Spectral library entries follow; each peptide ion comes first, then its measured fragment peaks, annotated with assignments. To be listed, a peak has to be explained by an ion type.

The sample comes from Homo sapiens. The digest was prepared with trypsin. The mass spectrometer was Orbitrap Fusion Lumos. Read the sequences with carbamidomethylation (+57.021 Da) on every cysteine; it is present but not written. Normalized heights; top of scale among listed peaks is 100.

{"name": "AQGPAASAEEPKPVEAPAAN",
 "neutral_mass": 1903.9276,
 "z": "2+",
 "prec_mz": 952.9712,
 "msms": [[155.082, 8, "int(GP)"], [169.097, 25, "int(PA)"], [200.103, 19, "b2"], [204.098, 17, "y2"], [226.118, 23, "int(GPA)"], [226.153, 17, "int(PK)"], [240.134, 42, "int(PAA)"], [257.125, 8, "b3"], [311.171, 9, "int(APAA)"], [326.171, 9, "int(PVE)"], [337.151, 33, "b4-NH3"], [354.180, 9, "b4"], [355.165, 17, "y4-NH3"], [372.188, 100, "y4"], [397.207, 12, "int(PVEA)"], [408.188, 31, "b5-NH3"], [425.212, 8, "b5"], [443.229, 13, "y5"], [496.251, 9, "b6"], [551.318, 9, "int(PKPVE)"], [565.277, 10, "b7-H2O"], [622.355, 41, "int(PKPVEA)"], [768.388, 18, "y8"], [912.414, 12, "b10"], [976.510, 10, "y10-NH3"], [993.533, 36, "y10"], [1251.619, 8, "y12"], [1252.632, 9, "y12 13C"], [1322.645, 15, "y13"], [1409.687, 37, "y14"], [1462.698, 16, "b15"], [1480.738, 12, "y15"], [1481.737, 14, "y15 13C"], [1533.742, 22, "b16"], [1534.750, 23, "y16-NH3"]]}
Assignment confidence: 99%

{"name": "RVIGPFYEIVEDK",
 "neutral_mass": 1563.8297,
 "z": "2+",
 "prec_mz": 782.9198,
 "msms": [[136.075, 22, "immonium Y"], [147.112, 52, "y1"], [262.140, 61, "y2"], [373.173, 30, "y3-H2O"], [391.182, 31, "y3"], [481.759, 20, "b8++"], [490.254, 23, "y4"], [670.403, 40, "b6"], [774.413, 24, "parent-NH3++"], [833.475, 25, "b7"], [962.513, 100, "b8"], [1075.601, 71, "b9"], [1146.672, 52, "a10"], [1174.663, 42, "b10"], [1303.717, 30, "b11"], [1418.751, 32, "b12"]]}
Assignment confidence: 99%